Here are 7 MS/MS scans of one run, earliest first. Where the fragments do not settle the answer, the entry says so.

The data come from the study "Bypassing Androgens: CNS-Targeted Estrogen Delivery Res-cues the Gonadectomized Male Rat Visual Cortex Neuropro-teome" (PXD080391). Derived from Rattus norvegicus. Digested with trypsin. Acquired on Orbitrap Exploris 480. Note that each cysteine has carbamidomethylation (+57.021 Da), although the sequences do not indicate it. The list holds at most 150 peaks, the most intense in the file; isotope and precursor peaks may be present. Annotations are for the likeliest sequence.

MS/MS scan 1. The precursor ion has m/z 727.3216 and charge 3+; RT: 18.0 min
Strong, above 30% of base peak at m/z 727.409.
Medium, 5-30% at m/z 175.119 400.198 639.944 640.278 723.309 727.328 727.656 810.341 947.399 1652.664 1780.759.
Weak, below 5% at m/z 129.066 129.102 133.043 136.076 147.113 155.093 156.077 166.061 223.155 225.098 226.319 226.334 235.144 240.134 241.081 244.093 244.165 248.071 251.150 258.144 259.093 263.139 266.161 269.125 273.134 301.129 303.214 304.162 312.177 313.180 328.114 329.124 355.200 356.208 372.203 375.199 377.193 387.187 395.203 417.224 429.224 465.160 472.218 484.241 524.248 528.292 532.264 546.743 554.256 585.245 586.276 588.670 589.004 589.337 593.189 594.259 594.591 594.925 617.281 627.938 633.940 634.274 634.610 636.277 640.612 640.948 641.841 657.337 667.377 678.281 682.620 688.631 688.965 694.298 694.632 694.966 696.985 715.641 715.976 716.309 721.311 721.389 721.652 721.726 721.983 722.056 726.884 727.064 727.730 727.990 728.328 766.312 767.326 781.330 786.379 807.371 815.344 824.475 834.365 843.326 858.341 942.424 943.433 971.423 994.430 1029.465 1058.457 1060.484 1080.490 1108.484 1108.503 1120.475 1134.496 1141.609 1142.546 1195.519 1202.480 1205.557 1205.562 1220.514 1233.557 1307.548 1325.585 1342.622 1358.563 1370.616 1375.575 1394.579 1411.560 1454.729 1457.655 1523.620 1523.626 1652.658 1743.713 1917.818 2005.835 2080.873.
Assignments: 133.043 is Imm-C(cam); 136.076 is Imm-Y; 175.119 is y(1); 223.155 is int IH-CO; 225.098 is int HS; 235.144 is a(2); 240.134 is int KE-H2O; 241.081 is int EE-H2O; 248.071 is int SC; 251.150 is int IH; 258.144 is int KE; 259.093 is int EE; 263.139 is b(2); 266.161 is int HK; 273.134 is int YH-CO; 301.129 is int YH; 304.162 is y(2); 372.203 is a(3); 375.199 is y(3); 377.193 is int HKE-H2O; 387.187 is int KEE; 395.203 is int HKE; 400.198 is b(3); 429.224 is int YHK; 524.248 is int HKEE; 528.292 is b(4); 594.259 is y(15)+++; 594.591 is y(15)+++ iso1; 594.925 is y(15)+++ iso2; 617.281 is b(10)++; 636.277 is y(5); 639.944 is y(16)+++; 640.278 is y(16)+++ iso1; 640.612 is y(16)+++ iso2; 640.948 is y(16)+++ iso3; 657.337 is b(5); 694.298 is y(17)+++; 694.632 is y(17)+++ iso1; 694.966 is y(17)+++ iso2; 721.311 is prec-H2O+++; 721.652 is prec-NH3+++; 721.983 is prec-NH3+++ iso1; 723.309 is y(6); 786.379 is b(6); 810.341 is y(7); 942.424 is b(8)-H2O; 947.399 is y(8); 1060.484 is y(9); 1120.475 is b(9); 1205.562 is a(10); 1220.514 is y(10); 1233.557 is b(10); 1307.548 is y(11); 1342.622 is a(11); 1370.616 is b(11); 1394.579 is y(12); 1457.655 is b(12); 1523.620 is y(13); 1652.664 is y(14); 1780.759 is y(15); 1917.818 is y(16); 2005.835 is b(17); 2080.873 is y(17)
Interpretation: VYHKEESSCIHSSCTAER [confident, 99%]
Calculated monoisotopic mass: 2178.9423 Da | Error: +0.3 ppm | Intensity explained: 45% | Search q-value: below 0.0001

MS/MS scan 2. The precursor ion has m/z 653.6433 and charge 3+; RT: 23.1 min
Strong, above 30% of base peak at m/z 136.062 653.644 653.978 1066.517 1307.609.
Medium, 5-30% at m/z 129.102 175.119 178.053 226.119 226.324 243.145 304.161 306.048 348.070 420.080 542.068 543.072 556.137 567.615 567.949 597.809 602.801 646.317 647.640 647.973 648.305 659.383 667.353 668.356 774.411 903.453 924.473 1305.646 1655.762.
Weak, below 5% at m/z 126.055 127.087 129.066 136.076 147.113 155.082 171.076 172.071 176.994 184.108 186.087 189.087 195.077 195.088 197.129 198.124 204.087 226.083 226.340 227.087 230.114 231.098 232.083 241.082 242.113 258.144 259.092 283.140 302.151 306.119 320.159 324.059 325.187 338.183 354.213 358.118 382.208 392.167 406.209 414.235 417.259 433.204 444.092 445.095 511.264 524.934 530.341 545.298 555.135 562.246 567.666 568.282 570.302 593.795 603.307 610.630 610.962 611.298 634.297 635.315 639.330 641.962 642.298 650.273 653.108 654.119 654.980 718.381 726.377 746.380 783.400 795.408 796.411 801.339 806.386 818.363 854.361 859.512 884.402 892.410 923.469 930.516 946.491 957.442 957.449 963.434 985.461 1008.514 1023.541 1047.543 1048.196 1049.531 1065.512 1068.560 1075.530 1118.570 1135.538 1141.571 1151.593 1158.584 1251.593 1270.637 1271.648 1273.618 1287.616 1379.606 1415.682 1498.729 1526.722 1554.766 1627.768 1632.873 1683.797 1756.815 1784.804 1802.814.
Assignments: 175.119 is y(1); 231.098 is a(2); 241.082 is b(2)-H2O; 259.092 is b(2); 304.161 is y(2); 392.167 is b(6)-H2O++; 433.204 is y(3); 562.246 is y(4); 567.615 is y(13)+++; 567.949 is y(13)+++ iso1; 568.282 is y(13)+++ iso2; 610.630 is y(14)+++; 610.962 is y(14)+++ iso1; 611.298 is y(14)+++ iso2; 635.315 is b(10)++; 647.640 is prec-H2O+++; 647.973 is prec-H2O+++ iso1; 648.305 is prec-H2O+++ iso2; 653.644 is prec+++; 653.978 is prec+++ iso1; 801.339 is b(6); 818.363 is y(6); 854.361 is b(7)-H2O; 957.442 is y(7)-NH3; 985.461 is b(8); 1158.584 is y(9); 1415.682 is y(11); 1498.729 is a(12); 1526.722 is b(12); 1554.766 is y(12)-NH3; 1627.768 is a(13); 1655.762 is b(13); 1683.797 is y(13)-NH3; 1756.815 is a(14); 1784.804 is b(14)
Interpretation: EEERQEALRQQEEER [fairly confident, 90%]
Calculated monoisotopic mass: 1957.9090 Da | Error: -0.5 ppm | Intensity explained: 38% | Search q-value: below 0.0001 | Source protein: Complexin-2 (Cplx2, P84087)
Likely interfering peptide: GPQVQQPPPSNR (2+), giving 155.082 is b(2); 283.140 is b(3); 382.208 is b(4); 570.302 is y(5); 667.353 is y(6); 795.408 is y(7); 923.469 is y(8)

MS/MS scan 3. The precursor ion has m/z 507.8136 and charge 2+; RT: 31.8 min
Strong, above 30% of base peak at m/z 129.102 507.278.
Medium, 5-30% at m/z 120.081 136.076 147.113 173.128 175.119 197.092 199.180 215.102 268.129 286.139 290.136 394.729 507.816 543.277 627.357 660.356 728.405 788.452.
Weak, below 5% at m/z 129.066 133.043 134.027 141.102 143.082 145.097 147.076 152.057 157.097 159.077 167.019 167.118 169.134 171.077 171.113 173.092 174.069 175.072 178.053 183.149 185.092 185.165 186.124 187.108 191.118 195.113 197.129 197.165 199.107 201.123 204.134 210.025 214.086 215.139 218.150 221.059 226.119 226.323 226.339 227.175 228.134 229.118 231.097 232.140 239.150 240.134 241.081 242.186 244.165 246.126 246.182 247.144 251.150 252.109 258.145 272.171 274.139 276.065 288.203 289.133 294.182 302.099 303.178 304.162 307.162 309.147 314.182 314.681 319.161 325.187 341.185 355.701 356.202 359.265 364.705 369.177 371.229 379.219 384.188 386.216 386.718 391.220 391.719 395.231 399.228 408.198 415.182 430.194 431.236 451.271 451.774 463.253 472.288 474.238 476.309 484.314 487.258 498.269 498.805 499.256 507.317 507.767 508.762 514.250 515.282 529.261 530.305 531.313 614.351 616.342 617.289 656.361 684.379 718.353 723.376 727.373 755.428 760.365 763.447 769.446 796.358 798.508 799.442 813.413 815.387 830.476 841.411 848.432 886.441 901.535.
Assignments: 129.102 is y(1)-H2O; 147.113 is y(1); 199.180 is a(2); 227.175 is b(2); 246.182 is y(2); 286.139 is int GDI; 302.099 is int EGD; 359.265 is y(3); 371.229 is int IKE; 386.216 is y(7)-NH3++; 386.718 is y(7)-NH3++ iso1; 394.729 is y(7)++; 395.231 is y(7)++ iso1; 415.182 is int EGDI; 430.194 is int KEGD; 451.271 is y(8)++; 451.774 is y(8)++ iso1; 484.314 is b(4); 498.805 is prec-H2O++; 507.816 is prec++; 531.313 is y(5); 656.361 is b(6); 660.356 is y(6); 769.446 is b(7); 788.452 is y(7); 901.535 is y(8)
Interpretation: LIKEGDIVK [tentative, 50%] or ILKEGDLVK [tentative, 50%]
Mass alone cannot separate the I and L versions.

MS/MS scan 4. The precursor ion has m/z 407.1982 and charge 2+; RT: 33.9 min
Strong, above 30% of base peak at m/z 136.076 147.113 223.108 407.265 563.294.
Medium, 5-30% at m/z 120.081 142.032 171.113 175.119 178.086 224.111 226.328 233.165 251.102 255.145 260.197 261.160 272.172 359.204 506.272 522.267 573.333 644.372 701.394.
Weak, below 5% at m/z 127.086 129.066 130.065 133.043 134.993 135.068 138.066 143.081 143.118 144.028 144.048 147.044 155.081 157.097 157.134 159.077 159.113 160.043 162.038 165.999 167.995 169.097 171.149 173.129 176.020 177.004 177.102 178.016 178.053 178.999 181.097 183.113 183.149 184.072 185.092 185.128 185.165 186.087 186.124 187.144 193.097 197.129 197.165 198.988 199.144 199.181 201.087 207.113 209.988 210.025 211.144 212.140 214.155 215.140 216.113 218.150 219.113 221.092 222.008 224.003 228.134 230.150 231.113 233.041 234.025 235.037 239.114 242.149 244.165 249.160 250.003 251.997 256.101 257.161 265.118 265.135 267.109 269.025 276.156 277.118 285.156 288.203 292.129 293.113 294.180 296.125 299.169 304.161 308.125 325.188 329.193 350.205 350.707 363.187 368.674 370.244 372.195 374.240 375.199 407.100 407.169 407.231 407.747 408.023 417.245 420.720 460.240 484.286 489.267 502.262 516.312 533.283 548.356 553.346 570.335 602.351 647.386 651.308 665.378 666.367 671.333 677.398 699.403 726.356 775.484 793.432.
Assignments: 120.081 is Imm-F; 136.076 is Imm-Y; 157.097 is int SP-CO; 175.119 is y(1); 185.092 is int SP; 193.097 is int YG-CO; 221.092 is int YG; 223.108 is a(2); 224.111 is a(2) iso1; 251.102 is b(2); 255.145 is y(2)-NH3; 272.172 is y(2); 292.129 is int GFS; 308.125 is b(3); 359.204 is y(3); 506.272 is y(4); 563.294 is y(5); 726.356 is y(6)
Interpretation: SYGFSPR [confident, 99%]
Calculated monoisotopic mass: 812.3817 Da | Error: +0.2 ppm | Intensity explained: 50% | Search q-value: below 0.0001 | Source protein: Tyrosine-protein phosphatase non-receptor type substrate 1 (Sirpa, P97710)

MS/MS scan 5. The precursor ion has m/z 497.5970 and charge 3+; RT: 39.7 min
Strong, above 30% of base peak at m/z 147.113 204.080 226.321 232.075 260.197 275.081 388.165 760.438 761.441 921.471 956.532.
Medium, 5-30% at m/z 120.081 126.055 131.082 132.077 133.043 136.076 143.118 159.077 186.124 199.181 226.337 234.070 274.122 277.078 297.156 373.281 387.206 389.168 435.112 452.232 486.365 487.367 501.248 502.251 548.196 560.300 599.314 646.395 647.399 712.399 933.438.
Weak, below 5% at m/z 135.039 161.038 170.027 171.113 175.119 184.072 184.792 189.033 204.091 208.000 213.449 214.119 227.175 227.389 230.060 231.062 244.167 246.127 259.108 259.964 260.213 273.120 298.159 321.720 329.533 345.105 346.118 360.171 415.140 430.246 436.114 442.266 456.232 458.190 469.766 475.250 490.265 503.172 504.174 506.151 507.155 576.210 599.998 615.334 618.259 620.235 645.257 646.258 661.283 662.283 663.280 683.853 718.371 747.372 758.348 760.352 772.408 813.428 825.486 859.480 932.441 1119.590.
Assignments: 120.081 is Imm-F; 131.082 is a(2); 136.076 is Imm-Y; 147.113 is y(1); 159.077 is b(2); 244.167 is y(2); 273.120 is b(3); 430.246 is y(7)++; 442.266 is y(4); 469.766 is y(8)-H2O++; 560.300 is y(9)++; 859.480 is y(7); 956.532 is y(8); 1119.590 is y(9)
Interpretation: SANVYPNFRPTPK [confident, 99%]
Calculated monoisotopic mass: 1489.7678 Da | Error: +0.9 ppm | Intensity explained: 18% | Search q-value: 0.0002

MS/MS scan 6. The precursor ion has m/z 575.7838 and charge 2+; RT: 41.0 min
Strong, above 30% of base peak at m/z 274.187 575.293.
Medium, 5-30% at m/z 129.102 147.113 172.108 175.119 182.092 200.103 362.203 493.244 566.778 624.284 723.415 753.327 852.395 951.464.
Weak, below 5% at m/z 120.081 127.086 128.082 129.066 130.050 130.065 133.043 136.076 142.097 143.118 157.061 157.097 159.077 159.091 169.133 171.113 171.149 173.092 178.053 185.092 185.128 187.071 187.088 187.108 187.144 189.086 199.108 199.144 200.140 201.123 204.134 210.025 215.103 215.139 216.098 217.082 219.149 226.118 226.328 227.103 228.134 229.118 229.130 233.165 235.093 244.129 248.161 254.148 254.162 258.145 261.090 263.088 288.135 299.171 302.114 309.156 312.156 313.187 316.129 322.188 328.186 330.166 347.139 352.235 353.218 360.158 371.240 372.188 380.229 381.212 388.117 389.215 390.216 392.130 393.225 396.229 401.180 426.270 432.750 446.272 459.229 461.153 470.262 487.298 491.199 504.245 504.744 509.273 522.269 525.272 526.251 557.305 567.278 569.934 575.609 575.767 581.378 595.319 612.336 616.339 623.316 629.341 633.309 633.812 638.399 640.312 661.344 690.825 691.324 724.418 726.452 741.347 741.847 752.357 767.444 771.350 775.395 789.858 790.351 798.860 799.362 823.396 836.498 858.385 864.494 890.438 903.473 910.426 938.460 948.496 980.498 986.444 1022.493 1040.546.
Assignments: 129.102 is y(1)-H2O; 147.113 is y(1); 172.108 is a(2); 182.092 is b(2)-H2O; 200.103 is b(2); 258.145 is y(2)-NH3; 299.171 is b(3); 328.186 is int VVE; 347.139 is int MSQ; 360.158 is int VEM; 362.203 is y(3); 380.229 is b(4)-H2O; 381.212 is b(4)-NH3; 392.130 is int EMM; 459.229 is int VVEM; 491.199 is int VEMM; 493.244 is y(4); 509.273 is b(5)-H2O; 566.778 is prec-H2O++; 567.278 is prec-H2O++ iso1; 624.284 is y(5); 640.312 is b(6)-H2O; 753.327 is y(6); 771.350 is b(7)-H2O; 852.395 is y(7); 858.385 is b(8)-H2O; 951.464 is y(8); 986.444 is b(9)-H2O; 1022.493 is y(9)
Interpretation: QAVVEMMSQK [confident, 99%]
Calculated monoisotopic mass: 1149.5522 Da | Error: +0.7 ppm | Intensity explained: 29% | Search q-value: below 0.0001 | Source protein: Prefoldin subunit 5 (Pfdn5, B5DFN4)

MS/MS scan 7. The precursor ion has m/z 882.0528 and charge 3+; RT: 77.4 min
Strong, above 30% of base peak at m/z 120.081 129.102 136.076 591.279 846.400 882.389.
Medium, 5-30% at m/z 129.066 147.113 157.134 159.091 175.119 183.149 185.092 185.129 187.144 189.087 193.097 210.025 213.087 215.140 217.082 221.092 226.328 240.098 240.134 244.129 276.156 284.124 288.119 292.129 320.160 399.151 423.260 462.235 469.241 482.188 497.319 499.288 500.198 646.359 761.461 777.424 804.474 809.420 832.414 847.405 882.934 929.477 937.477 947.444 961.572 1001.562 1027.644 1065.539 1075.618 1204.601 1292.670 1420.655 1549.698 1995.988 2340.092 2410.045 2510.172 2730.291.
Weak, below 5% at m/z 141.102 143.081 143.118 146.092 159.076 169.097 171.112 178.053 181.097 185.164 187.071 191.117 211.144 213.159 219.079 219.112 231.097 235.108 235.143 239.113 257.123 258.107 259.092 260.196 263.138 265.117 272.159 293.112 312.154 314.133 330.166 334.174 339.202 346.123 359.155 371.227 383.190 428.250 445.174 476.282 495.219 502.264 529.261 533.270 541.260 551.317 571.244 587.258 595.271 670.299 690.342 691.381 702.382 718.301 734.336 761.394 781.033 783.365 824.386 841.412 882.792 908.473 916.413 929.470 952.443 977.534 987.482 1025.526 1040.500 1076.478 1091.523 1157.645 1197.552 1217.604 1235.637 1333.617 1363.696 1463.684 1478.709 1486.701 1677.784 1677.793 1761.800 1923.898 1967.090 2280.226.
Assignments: 129.102 is y(1)-H2O; 136.076 is Imm-Y; 147.113 is y(1); 219.079 is b(2); 276.156 is y(2); 292.129 is a(3); 529.261 is y(10)++; 591.279 is y(5); 690.342 is y(6); 761.394 is y(7); 832.414 is y(8); 929.477 is y(9); 1040.500 is y(10)-NH3
Interpretation: SMTSELEEMEYEQQPAAVPSMEK [fairly confident, 90%]
Calculated monoisotopic mass: 2643.1390 Da | Error: -0.9 ppm | Intensity explained: 17% | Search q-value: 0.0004